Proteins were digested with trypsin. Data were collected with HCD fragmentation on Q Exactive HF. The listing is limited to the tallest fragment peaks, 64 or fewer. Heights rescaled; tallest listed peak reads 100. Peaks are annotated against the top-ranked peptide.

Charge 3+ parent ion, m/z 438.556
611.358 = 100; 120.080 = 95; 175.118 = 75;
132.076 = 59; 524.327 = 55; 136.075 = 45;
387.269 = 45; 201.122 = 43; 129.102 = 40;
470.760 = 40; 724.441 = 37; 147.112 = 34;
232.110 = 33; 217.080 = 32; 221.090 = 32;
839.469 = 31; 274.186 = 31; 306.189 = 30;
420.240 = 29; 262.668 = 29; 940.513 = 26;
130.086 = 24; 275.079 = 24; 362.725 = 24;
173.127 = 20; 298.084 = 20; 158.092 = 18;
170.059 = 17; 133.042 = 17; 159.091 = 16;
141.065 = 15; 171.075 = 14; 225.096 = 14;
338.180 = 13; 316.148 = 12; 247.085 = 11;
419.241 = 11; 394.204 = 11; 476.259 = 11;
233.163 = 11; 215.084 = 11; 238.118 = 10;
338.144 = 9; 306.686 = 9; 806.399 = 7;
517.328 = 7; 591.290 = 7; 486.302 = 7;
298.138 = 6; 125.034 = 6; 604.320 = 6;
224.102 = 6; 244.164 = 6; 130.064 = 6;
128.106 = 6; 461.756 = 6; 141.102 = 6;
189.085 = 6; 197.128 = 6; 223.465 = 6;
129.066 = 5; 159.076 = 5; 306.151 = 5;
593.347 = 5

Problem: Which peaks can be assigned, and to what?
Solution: 175.118 is y1, 274.186 is y2, 387.269 is y3, 524.327 is y4, 262.668 is y4 2+, 611.358 is y5, 724.441 is y6, 362.725 is y6 2+, 839.469 is y7, 420.240 is y7 2+, 940.513 is y8, 470.760 is y8 2+, 275.079 is b2, 158.092 is y1-NH3, 593.347 is y5-H2O, 461.756 is y8-H2O 2+, 247.085 is a2, 173.127 is internal-VT-CO, 189.085 is internal-TD-CO, 201.122 is internal-VT, 217.080 is internal-TD, 225.096 is internal-SH, 298.138 is internal-VTD-H2O, 316.148 is internal-VTD, 338.180 is internal-ISH, 133.042 is imm(C(cam))

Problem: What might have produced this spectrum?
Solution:
* NC(+57.02)VTDISHLVR 0.99

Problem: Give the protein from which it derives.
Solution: Nuclear autoantigenic sperm protein (Nasp, Q99MD9), residues 693 to 703.

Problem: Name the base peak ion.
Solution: m/z 611.358 is assigned as y5, that is, the last 5 residues (SHLVR), charge 1+.